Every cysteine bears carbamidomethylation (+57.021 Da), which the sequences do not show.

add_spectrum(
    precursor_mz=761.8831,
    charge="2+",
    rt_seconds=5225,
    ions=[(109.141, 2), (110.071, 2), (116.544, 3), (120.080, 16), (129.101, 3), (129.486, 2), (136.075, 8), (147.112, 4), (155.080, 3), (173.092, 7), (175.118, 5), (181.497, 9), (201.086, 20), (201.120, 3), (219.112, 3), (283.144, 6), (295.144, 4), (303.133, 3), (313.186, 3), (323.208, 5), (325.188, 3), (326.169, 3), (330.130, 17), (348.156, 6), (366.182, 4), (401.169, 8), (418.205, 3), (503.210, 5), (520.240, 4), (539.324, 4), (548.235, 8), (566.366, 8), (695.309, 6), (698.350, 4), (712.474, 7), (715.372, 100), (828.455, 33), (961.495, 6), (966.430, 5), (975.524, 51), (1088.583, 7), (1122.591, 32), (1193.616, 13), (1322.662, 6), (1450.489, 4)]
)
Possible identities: {"AEEAFFIPSLGGER": "99%"}
Share of listed intensity explained: 76%; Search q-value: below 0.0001; Protein match: Folate-binding protein YgfZ protein (TGME49_267560, S8EYW2); Location: 936-949; Taxon: Toxoplasma gondii; Measured neutral mass: 1521.752 Da; Residues whose order the peaks leave open: A1-E2, P8-L10, G11-E13
Matched peaks: [(715.372, "y_7"), (975.524, "y_9"), (828.455, "y_8"), (1122.591, "y_10"), (201.086, "b_2"), (330.130, "b_3"), (120.080, "immonium F"), (1193.616, "y_11"), (548.235, "b_5"), (401.169, "b_4"), (173.092, "a_2"), (695.309, "b_6"), (1322.662, "y_12"), (348.156, "int. EAF"), (175.118, "y_1"), (698.350, "y_7-17"), (295.144, "int. FF"), (520.240, "a_5"), (366.182, "int. AFF"), (219.112, "int. AF"), (418.205, "y_4")]

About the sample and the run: In terms of species, the sample is from Toxoplasma gondii ME49. The sample: strain: ME49; extract: in-gel tryptic digest. Peptides were produced with trypsin as the protease. Instrument used: Orbitrap Eclipse.